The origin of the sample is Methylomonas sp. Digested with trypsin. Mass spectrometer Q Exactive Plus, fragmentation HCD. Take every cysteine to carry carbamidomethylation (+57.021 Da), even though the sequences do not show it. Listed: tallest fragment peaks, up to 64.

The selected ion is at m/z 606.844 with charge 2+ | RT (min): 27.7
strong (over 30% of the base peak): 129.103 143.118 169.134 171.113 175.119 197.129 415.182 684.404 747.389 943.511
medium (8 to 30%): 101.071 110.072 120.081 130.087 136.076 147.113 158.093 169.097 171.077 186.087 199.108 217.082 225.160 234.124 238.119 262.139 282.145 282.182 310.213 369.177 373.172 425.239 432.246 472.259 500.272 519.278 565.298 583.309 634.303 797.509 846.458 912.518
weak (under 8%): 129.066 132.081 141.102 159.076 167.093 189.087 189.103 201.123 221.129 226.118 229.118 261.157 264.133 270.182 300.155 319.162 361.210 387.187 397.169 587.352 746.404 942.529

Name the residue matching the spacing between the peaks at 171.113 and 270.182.
The observed gap, 99.069, agrees with the residue mass of valine (V), 99.068.

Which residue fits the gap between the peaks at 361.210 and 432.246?
They sit 71.036 apart, and that matches alanine (A) (residue mass 71.037).

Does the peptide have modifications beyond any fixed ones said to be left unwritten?
Yep: deamidation on N11.

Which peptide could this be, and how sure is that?
VAVPVIDSAVN[Deamidated]K (confidence 0.98)

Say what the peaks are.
{"b2": 171.113, "y7": 747.389, "a2": 143.118, "y9": 943.511, "y1-H2O": 129.103, "y9 2+": 472.259, "y5": 519.278, "y6": 634.303, "internal-PVID": 425.239, "y8": 846.458, "y1": 147.113, "y2": 262.139, "y4": 432.246, "internal-PVIDSA": 583.309, "internal-PVI": 310.213, "internal-DSAV": 373.172, "y1-NH3": 130.087, "y3": 361.210, "b3": 270.182, "internal-IDSA": 387.187}

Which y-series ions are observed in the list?
y1, y2, y3, y4, y5, y6, y7, y8 and y9.

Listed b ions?
b2 and b3.

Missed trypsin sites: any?
There are none.

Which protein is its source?
Small ribosomal subunit protein bS20 (rpsT, A0A291IFF2, Methylomonas koyamae), residues 53 to 64.